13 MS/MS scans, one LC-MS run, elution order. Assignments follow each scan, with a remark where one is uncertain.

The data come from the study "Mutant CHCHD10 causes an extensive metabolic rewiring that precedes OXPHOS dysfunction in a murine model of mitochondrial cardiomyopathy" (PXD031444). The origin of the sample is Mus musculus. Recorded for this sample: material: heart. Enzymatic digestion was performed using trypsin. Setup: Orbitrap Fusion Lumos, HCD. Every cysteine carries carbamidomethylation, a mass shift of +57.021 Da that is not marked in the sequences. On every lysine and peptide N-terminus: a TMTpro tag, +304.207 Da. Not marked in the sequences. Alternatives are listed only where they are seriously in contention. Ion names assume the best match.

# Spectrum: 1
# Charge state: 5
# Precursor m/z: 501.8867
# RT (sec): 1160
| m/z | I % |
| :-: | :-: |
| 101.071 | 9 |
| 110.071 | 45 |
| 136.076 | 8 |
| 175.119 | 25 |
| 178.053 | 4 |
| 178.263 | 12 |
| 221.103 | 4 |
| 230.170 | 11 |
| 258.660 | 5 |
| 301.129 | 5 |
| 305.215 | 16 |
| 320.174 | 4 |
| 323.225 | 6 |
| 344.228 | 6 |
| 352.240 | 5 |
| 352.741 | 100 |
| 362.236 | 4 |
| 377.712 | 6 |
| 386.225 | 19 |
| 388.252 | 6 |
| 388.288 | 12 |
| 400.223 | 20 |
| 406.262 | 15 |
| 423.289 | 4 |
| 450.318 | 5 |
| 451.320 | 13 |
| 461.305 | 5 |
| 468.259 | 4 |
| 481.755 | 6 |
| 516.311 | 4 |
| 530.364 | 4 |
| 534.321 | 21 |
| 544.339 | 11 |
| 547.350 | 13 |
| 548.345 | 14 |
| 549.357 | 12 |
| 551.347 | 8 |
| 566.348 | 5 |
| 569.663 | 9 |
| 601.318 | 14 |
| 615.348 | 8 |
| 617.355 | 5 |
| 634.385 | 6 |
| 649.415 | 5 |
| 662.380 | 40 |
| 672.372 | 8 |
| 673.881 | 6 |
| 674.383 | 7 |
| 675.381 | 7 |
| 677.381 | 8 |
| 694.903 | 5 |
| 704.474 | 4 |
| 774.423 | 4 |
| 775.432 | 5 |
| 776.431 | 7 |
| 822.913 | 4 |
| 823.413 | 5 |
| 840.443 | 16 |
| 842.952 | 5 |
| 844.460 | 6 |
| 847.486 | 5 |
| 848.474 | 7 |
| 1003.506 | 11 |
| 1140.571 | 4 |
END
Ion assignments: y(1) +R at 175.119 | y(3) +PK at 704.474 | y(3)^2+ at 352.741 | y(8)^3+ at 569.663 | y(9)^3+ +H at 615.348 | b(1) +T at 406.262 | b(2) +Q at 534.321 | b(3) +Q at 662.380 | b(4)^2+ +H at 400.223 | b(5)^2+ +Y at 481.755 | b(9)^3+ at 601.318 | y(3)-NH3^2+ at 344.228 | b(2)-H2O at 516.311 | a(3) at 634.385 | int HY at 301.129 | int PK at 530.364 | int EKD at 677.381 | int YEKD at 840.443 | immonium Q at 101.071 | immonium H at 110.071 | immonium Y at 136.076 | intact tag at 305.215
Top hit: TQQHYYEKDPKR
Match confidence: 0.99

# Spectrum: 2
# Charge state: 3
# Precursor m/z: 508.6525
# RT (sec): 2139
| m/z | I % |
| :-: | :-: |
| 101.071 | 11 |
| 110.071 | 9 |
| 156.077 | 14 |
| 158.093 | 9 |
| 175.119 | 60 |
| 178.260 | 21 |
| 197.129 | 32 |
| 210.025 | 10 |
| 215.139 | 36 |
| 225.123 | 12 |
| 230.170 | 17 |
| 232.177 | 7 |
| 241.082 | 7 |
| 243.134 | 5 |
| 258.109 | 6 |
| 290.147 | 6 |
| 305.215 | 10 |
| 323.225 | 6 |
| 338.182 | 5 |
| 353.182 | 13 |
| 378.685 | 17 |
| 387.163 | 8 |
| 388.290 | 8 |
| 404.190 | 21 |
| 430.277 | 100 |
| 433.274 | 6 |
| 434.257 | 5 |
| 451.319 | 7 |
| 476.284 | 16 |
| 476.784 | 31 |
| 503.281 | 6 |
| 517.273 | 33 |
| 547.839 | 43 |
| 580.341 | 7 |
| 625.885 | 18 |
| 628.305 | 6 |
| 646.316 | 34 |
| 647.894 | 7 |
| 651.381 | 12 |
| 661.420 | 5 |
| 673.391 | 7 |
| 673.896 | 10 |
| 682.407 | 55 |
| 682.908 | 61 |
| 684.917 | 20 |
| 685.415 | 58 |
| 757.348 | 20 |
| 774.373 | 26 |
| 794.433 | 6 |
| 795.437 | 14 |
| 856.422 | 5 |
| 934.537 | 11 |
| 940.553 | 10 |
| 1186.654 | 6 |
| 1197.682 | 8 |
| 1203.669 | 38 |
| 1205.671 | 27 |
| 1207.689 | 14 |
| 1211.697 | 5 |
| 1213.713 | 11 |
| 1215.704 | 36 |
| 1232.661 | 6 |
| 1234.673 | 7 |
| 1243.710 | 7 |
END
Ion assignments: y(1) +R at 175.119 | y(4) +VGV at 430.277 | b(1) +E at 434.257 | b(4)^2+ +KLD at 547.839 | b(6)^2+ +VG at 625.885 | y(1)-NH3 at 158.093 | int KLD at 661.420 | intact tag at 305.215
Top hit: EKLDVGVR
Match confidence: 0.98

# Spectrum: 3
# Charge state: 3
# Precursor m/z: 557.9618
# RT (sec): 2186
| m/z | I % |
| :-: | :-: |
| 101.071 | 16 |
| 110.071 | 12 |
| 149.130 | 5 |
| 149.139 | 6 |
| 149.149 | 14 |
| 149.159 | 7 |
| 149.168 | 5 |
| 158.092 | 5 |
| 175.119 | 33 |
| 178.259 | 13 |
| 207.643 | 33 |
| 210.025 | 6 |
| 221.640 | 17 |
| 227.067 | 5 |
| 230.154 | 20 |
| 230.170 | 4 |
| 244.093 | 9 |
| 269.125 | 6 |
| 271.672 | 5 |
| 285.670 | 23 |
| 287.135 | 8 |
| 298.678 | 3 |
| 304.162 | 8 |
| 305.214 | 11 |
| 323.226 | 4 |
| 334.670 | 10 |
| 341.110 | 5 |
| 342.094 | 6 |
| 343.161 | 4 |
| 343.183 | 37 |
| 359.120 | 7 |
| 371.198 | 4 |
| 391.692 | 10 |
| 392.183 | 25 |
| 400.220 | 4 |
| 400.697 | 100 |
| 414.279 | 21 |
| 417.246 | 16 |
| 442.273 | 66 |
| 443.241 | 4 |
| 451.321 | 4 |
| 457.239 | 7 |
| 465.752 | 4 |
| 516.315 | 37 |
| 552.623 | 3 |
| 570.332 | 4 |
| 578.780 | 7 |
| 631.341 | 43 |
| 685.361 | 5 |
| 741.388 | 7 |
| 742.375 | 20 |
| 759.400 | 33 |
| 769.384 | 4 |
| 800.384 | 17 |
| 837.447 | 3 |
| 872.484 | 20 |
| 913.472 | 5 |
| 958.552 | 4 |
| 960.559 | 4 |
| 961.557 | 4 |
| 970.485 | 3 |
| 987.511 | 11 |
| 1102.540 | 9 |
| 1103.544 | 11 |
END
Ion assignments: y(1) +R at 175.119 | y(2) +E at 304.162 | y(3) +I at 417.246 | y(4) +V at 516.315 | y(5) +D at 631.341 | y(6) +Q at 759.400 | y(7) +L at 872.484 | y(8) +D at 987.511 | y(9) +D at 1102.540 | b(1) +H at 442.273 | b(1)^2+ at 221.640 | b(2) +Q at 570.332 | b(2)^2+ at 285.670 | b(3) +D at 685.361 | b(3)^2+ at 343.183 | b(4) +D at 800.384 | b(4)^2+ at 400.697 | b(5) +L at 913.472 | b(5)^2+ at 457.239 | b(7)^2+ +QD at 578.780 | y(1)-NH3 at 158.092 | y(2)-NH3 at 287.135 | y(3)-NH3 at 400.220 | y(6)-H2O at 741.388 | y(6)-NH3 at 742.375 | y(6)-H2O^2+ at 371.198 | y(8)-NH3 at 970.485 | b(3)-NH3^2+ at 334.670 | b(4)-H2O^2+ at 391.692 | b(4)-NH3^2+ at 392.183 | a(1) at 414.279 | int QD at 244.093 | int QDV at 343.161 | int QDD at 359.120 | immonium Q at 101.071 | immonium H at 110.071 | intact tag at 305.214 | y(9) 13C at 1103.544
Top hit: HQDDLQDVIER
Match confidence: 0.99

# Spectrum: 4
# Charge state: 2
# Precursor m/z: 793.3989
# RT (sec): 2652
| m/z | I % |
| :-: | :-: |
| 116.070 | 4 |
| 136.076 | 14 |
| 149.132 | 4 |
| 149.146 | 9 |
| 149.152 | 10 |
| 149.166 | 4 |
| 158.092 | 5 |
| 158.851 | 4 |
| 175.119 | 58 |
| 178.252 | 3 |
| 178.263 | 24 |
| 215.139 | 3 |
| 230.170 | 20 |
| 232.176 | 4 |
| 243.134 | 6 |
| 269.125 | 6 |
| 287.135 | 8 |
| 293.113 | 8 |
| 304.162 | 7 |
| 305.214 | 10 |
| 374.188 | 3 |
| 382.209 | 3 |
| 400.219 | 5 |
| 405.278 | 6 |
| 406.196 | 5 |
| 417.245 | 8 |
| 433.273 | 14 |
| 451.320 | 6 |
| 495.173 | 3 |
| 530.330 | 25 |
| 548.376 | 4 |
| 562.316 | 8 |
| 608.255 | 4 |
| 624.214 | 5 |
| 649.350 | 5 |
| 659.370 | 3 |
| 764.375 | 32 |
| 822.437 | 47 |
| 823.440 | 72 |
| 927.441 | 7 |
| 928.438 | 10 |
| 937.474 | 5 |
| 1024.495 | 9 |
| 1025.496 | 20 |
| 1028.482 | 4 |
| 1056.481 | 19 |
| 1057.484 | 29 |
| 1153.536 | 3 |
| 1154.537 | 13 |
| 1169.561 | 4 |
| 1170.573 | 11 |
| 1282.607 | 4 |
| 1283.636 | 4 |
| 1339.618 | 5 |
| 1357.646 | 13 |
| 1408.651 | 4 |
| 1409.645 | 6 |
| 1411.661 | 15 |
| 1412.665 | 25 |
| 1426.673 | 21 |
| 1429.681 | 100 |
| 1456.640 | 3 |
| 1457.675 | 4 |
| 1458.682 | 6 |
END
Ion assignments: y(1) +R at 175.119 | y(2) +E at 304.162 | y(3) +L at 417.245 | y(4) +I at 530.330 | y(5) +E at 659.370 | y(6) +Y at 822.437 | y(8) +SD at 1024.495 | y(9) +E at 1153.536 | b(1) +Q at 433.273 | b(2) +E at 562.316 | b(3) +S at 649.350 | b(4) +D at 764.375 | b(5) +Y at 927.441 | b(6) +E at 1056.481 | b(7) +I at 1169.561 | y(1)-NH3 at 158.092 | y(2)-NH3 at 287.135 | y(3)-NH3 at 400.219 | a(1) at 405.278 | a(6) at 1028.482 | int YEI at 406.196 | int ESDY at 495.173 | immonium Y at 136.076 | intact tag at 305.214
Top hit: QESDYEILER
Match confidence: 0.90

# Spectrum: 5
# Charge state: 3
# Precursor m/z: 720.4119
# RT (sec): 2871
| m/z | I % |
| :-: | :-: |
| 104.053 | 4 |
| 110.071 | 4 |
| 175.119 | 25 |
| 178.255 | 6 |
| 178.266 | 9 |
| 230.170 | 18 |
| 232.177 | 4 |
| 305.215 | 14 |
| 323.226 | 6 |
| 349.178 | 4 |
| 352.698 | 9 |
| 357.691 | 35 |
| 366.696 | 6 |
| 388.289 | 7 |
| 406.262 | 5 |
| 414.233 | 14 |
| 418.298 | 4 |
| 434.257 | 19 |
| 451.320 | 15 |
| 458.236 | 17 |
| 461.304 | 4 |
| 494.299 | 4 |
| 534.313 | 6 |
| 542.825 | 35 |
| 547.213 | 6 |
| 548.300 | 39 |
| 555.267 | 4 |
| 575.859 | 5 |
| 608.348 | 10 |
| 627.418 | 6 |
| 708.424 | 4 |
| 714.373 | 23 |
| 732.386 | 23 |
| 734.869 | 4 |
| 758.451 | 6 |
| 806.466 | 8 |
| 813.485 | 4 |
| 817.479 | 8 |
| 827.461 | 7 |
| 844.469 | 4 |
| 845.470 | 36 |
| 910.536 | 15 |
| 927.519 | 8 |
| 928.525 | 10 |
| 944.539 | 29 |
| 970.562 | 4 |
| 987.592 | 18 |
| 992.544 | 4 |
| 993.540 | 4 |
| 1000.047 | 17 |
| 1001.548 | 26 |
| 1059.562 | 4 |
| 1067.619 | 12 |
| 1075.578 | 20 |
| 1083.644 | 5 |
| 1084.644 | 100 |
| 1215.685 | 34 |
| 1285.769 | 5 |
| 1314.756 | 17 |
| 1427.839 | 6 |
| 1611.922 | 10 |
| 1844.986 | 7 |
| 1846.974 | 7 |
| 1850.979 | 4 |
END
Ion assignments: y(1) +R at 175.119 | y(4) +PAD at 458.236 | y(6) +PK at 987.592 | y(6)^2+ at 494.299 | y(7) +P at 1084.644 | y(7)^2+ at 542.825 | y(8) +M at 1215.685 | y(8)^2+ at 608.348 | y(9) +V at 1314.756 | y(10) +L at 1427.839 | y(12) +PS at 1611.922 | y(12)^2+ at 806.466 | b(1) +E at 434.257 | b(2) +N at 548.300 | b(4) +PS at 732.386 | b(5) +L at 845.470 | b(6) +V at 944.539 | b(7) +M at 1075.578 | y(6)-NH3 at 970.562 | y(7)-NH3 at 1067.619 | y(7)-NH3^2+ at 534.313 | b(4)-H2O at 714.373 | b(5)-H2O at 827.461 | b(6)-NH3 at 927.519 | a(1) at 406.262 | a(5) at 817.479 | int PPK at 627.418 | int MPPK at 758.451 | int PKPAD at 813.485 | int PPKPAD at 910.536 | immonium M at 104.053 | intact tag at 305.215 | b(6)-NH3 13C at 928.525
Top hit: ENPSLVMPPKPADR
Match confidence: 0.99

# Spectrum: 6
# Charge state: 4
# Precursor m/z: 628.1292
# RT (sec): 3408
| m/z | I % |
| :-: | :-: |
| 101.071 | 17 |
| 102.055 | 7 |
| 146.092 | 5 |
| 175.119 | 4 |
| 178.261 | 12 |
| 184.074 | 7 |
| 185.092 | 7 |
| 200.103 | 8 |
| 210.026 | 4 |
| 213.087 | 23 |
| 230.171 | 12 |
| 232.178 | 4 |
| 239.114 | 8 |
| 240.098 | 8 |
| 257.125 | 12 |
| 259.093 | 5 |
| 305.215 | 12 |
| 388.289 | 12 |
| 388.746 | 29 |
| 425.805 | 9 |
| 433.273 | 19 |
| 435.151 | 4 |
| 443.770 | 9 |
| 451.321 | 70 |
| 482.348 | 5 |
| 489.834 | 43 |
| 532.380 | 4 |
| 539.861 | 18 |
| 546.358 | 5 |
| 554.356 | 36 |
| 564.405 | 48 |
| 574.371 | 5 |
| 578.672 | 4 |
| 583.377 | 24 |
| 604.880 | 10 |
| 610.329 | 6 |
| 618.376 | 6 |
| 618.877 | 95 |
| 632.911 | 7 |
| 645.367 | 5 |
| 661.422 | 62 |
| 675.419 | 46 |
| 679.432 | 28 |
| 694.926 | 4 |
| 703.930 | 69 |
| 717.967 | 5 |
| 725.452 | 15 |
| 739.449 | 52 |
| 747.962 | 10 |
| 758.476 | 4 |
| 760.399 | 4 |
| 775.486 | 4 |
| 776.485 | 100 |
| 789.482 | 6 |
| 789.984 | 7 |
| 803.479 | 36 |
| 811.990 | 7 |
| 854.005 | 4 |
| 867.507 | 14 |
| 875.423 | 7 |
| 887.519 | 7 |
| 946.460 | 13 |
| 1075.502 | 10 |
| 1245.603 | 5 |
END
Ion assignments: y(1) +K at 451.321 | y(2) +L at 564.405 | y(3) +D at 679.432 | y(4) +P at 776.485 | y(4)^2+ at 388.746 | b(1) +Q at 433.273 | b(2) +L at 546.358 | b(3)^2+ +K at 489.834 | b(4)^2+ +E at 554.356 | b(5)^2+ +E at 618.877 | b(6)^2+ +L at 675.419 | b(7)^2+ +G at 703.930 | b(8)^2+ +A at 739.449 | b(9)^2+ +Q at 803.479 | b(10)^2+ +Q at 867.507 | y(3)-H2O at 661.422 | y(4)-H2O at 758.476 | y(5)-NH3 at 887.519 | y(5)-H2O^2+ at 443.770 | b(7)-H2O^2+ at 694.926 | int PD-CO at 185.092 | int AQ at 200.103 | int PD at 213.087 | int QQ at 257.125 | int EE at 259.093 | immonium Q at 101.071 | immonium E at 102.055 | intact tag at 305.215
Top hit: QLKEELGAQQPDLK
Match confidence: 0.99

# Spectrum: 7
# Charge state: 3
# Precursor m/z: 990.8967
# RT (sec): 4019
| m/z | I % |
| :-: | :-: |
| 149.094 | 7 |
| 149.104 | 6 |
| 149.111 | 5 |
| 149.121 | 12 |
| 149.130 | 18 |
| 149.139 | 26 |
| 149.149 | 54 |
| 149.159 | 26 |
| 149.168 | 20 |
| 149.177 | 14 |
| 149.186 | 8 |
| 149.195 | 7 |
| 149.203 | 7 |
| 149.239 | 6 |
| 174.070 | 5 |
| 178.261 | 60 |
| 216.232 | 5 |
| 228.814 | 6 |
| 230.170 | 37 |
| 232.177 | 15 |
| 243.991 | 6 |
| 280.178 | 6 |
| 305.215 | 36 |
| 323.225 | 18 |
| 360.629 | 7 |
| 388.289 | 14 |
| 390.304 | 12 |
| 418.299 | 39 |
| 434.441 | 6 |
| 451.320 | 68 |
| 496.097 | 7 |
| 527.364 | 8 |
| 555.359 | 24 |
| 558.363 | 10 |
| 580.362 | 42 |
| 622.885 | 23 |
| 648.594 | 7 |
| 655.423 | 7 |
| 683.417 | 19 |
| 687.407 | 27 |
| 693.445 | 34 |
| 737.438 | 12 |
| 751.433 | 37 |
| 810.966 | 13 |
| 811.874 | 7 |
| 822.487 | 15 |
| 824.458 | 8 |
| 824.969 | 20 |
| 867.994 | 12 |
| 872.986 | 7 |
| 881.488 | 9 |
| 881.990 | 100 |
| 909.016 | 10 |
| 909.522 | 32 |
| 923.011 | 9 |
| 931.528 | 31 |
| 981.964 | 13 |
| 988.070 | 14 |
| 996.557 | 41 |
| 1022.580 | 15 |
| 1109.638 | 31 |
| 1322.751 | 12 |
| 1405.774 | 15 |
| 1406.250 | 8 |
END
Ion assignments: y(1) +K at 451.320 | y(2) +E at 580.362 | y(3) +L at 693.445 | y(4) +E at 822.487 | y(5) +S at 909.522 | y(6) +S at 996.557 | y(7) +L at 1109.638 | y(9) +NV at 1322.751 | b(1) +L at 418.299 | b(2) +H at 555.359 | b(3) +Q at 683.417 | b(4)^2+ +K at 558.363 | b(5)^2+ +E at 622.885 | b(6)^2+ +E at 687.407 | b(7)^2+ +Q at 751.433 | b(8)^2+ +F at 824.969 | b(9)^2+ +N at 881.990 | b(10)^2+ +V at 931.528 | b(11)^2+ +L at 988.070 | b(9)-H2O^2+ at 872.986 | b(10)-NH3^2+ at 923.011 | b(12)-H2O^2+ at 1022.580 | a(1) at 390.304 | a(2) at 527.364 | a(3) at 655.423 | intact tag at 305.215
Top hit: LHQKEEQFNVLSSELEK
Match confidence: 0.99

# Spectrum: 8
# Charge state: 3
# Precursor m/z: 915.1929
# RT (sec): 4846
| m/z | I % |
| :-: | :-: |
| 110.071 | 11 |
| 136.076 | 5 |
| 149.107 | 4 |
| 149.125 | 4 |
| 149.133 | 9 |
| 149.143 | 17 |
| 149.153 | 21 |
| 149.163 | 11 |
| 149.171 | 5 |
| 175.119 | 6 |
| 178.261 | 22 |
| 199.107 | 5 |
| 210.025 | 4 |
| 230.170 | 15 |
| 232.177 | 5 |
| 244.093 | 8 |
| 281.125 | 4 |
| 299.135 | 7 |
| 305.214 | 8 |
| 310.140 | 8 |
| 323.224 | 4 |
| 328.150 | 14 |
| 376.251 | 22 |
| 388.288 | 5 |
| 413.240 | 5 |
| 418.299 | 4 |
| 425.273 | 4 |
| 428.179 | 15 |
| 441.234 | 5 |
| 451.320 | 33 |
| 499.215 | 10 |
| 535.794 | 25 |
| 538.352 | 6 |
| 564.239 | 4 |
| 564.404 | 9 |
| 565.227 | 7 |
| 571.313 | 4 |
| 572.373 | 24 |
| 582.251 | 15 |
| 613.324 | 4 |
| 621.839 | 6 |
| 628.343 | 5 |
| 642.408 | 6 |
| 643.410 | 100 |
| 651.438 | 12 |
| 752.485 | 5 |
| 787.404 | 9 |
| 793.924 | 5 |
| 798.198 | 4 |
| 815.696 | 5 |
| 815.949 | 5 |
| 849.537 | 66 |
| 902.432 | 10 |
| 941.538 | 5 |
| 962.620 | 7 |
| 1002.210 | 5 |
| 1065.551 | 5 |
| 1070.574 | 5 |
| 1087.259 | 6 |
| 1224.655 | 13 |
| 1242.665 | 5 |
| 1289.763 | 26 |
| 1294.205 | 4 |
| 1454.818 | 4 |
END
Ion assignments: y(1) +K at 451.320 | y(2) +L at 564.404 | y(3) +S at 651.438 | y(4) +T at 752.485 | y(5) +P at 849.537 | y(5)^2+ at 425.273 | y(6) +I at 962.620 | y(9) +PTE at 1289.763 | b(1) +A at 376.251 | b(3) +PV at 572.373 | b(4) +A at 643.410 | b(7) +PSN at 941.538 | b(8) +E at 1070.574 | b(10) +AT at 1242.665 | b(12) +IV at 1454.818 | b(10)-H2O at 1224.655 | int PT at 199.107 | int NE at 244.093 | int PSN-H2O at 281.125 | int PSN at 299.135 | int PTE-H2O at 310.140 | int PTE at 328.150 | int PSNE at 428.179 | int PTEI at 441.234 | int PSNEA at 499.215 | intact tag at 305.214
Top hit: APVAPSNEATIVPTEIPTSLK
Match confidence: 0.90

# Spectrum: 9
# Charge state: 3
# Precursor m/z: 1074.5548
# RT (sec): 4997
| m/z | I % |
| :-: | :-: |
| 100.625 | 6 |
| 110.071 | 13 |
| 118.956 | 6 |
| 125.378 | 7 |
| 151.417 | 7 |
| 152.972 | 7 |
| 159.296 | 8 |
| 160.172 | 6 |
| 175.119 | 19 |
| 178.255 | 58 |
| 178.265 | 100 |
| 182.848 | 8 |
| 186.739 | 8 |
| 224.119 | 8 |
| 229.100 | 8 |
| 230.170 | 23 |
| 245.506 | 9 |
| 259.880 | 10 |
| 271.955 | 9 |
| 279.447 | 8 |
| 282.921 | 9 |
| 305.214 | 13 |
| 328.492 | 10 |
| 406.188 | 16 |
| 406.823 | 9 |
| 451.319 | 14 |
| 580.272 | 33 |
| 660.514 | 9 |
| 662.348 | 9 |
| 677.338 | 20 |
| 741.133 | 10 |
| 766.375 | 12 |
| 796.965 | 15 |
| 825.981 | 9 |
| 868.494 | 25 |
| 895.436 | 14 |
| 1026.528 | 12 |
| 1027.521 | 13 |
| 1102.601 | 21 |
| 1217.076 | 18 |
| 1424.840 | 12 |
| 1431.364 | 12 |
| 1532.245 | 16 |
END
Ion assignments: y(1) +R at 175.119 | y(3) +AC at 406.188 | y(6) +TAV at 677.338 | y(11) at 1102.601 | y(15)^2+ at 868.494 | b(2) +CD at 580.272 | b(4) +VS at 766.375 | b(6) +FL at 1026.528 | b(5)-H2O at 895.436 | intact tag at 305.214
Top hit: CDVSFLESEDGSGKGAALITAVACR
Match confidence: 0.90

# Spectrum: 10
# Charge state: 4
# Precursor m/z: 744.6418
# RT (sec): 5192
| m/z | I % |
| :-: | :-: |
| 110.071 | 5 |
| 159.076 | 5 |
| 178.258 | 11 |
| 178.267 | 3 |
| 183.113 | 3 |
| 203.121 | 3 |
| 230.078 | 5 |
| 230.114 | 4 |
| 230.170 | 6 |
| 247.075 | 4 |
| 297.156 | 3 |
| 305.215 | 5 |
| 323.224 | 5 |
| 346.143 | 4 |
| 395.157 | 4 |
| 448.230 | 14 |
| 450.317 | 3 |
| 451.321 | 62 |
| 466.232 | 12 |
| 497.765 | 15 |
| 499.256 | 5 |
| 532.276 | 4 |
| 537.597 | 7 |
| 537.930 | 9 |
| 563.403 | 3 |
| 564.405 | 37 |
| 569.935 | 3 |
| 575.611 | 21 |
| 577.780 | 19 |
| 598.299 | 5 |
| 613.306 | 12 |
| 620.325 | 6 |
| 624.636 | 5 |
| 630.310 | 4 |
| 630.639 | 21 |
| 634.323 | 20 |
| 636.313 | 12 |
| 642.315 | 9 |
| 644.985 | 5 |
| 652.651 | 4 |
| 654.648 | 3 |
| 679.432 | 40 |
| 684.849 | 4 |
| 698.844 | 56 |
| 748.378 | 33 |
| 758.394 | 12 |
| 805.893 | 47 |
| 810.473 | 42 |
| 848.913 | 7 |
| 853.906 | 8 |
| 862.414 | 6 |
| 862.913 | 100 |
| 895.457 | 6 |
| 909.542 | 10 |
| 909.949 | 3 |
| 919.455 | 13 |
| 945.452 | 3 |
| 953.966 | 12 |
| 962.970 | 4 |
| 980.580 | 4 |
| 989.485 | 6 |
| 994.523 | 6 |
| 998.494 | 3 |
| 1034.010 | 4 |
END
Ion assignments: y(1) +K at 451.321 | y(2) +L at 564.405 | y(3) +D at 679.432 | y(4) +M at 810.473 | y(5) +V at 909.542 | y(6) +A at 980.580 | b(5) at 758.394 | b(6) +H at 895.457 | b(6)^2+ at 448.230 | b(7) +V at 994.523 | b(7)^2+ at 497.765 | b(8)^2+ +C at 577.780 | b(9)^2+ +I at 634.323 | b(10)^2+ +E at 698.844 | b(10)^3+ at 466.232 | b(11)^2+ +V at 748.378 | b(11)^3+ at 499.256 | b(12)^2+ +D at 805.893 | b(12)^3+ at 537.597 | b(13)^2+ +N at 862.913 | b(13)^3+ at 575.611 | b(14)^2+ +I at 919.455 | b(14)^3+ at 613.306 | b(15)^2+ +S at 962.970 | b(15)^3+ at 642.315 | b(16)^2+ +A at 998.494 | b(17)^2+ +A at 1034.010 | b(13)-H2O^2+ at 853.906 | b(15)-H2O^2+ at 953.966 | b(16)-H2O^2+ at 989.485 | int SA at 159.076 | int DN at 230.078 | int SAA at 230.114 | int MD at 247.075 | int VMD at 346.143 | immonium H at 110.071 | intact tag at 305.215 | b(12)^3+ 13C at 537.930
Top hit: AGGMHHVCIEVDNISAAVMDLK
Match confidence: 0.99

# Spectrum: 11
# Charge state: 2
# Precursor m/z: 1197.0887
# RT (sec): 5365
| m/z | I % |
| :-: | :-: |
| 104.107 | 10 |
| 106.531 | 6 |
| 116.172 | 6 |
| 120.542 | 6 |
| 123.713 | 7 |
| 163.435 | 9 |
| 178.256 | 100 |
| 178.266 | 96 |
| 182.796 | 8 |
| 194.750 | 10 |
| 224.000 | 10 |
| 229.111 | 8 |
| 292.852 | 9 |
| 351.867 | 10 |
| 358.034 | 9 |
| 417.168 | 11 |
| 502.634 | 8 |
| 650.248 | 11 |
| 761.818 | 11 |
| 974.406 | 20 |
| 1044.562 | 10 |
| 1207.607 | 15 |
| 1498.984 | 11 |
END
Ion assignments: y(10) at 1044.562 | y(11) +Y at 1207.607 | b(5) at 974.406
Top hit: CYCADVIYPMAVVATAER
Match confidence: 0.60

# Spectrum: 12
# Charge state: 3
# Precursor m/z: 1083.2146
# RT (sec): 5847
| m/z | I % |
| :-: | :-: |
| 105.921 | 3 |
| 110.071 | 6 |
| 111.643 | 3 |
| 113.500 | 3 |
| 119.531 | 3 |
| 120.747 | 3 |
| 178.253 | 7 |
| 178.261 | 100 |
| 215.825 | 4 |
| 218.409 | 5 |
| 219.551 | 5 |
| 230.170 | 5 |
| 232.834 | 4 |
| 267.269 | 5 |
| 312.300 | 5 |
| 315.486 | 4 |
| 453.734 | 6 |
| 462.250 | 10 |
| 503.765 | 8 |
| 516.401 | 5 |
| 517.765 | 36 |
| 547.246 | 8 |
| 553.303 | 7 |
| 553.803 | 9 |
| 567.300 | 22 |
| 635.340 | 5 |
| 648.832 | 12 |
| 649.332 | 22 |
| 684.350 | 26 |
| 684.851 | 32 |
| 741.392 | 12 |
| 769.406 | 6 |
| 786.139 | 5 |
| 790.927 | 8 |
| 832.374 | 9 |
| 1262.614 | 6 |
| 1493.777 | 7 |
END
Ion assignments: y(4) at 547.246 | y(7) +LGD at 832.374 | b(4) at 769.406 | b(5)^2+ +H at 453.734 | b(6)^2+ +Q at 517.765 | b(7)^2+ +V at 567.300 | b(8)^2+ +Y at 648.832 | b(9)^2+ +A at 684.350 | immonium H at 110.071 | b(9)^2+ 13C at 684.851
Top hit: YAETHQVYALVLVSAYTSDLGDENER
Match confidence: 0.90

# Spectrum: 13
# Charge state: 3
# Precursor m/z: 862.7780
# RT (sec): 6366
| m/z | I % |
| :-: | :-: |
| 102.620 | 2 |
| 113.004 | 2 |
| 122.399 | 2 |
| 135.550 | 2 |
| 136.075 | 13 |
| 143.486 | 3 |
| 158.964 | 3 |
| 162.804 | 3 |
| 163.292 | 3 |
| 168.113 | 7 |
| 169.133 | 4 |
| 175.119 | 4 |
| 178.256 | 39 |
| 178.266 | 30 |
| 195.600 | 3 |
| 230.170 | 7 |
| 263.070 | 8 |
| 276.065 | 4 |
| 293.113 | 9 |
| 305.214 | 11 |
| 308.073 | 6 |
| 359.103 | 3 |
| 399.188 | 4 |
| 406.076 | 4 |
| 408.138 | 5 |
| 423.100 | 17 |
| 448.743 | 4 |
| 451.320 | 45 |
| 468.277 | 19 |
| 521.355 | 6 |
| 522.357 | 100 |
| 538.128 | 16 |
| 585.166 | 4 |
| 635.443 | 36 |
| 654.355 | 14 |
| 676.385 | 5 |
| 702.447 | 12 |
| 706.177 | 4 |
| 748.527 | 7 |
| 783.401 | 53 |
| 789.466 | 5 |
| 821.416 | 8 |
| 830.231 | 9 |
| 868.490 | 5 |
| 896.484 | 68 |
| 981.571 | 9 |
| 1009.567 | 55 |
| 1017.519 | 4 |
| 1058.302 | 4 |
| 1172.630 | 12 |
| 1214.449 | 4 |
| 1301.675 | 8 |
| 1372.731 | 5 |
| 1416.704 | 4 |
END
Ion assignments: y(1) +K at 451.320 | y(2) +A at 522.357 | y(3) +I at 635.443 | y(4) +L at 748.527 | b(1) +Y at 468.277 | b(2) +W at 654.355 | b(3) +E at 783.401 | b(4) +L at 896.484 | b(5) +I at 1009.567 | b(6) +Y at 1172.630 | b(7) +E at 1301.675 | b(8) +D at 1416.704 | a(4) at 868.490 | a(5) at 981.571 | int M[Oxidation]D at 263.070 | int DC at 276.065 | int YE at 293.113 | int CM[Oxidation] at 308.073 | int YED at 408.138 | int DCM[Oxidation] at 423.100 | int DCM[Oxidation]D at 538.128 | immonium Y at 136.075 | intact tag at 305.214
Top hit: YWELIYEDCM[Oxidation]DLIAK
Match confidence: 0.99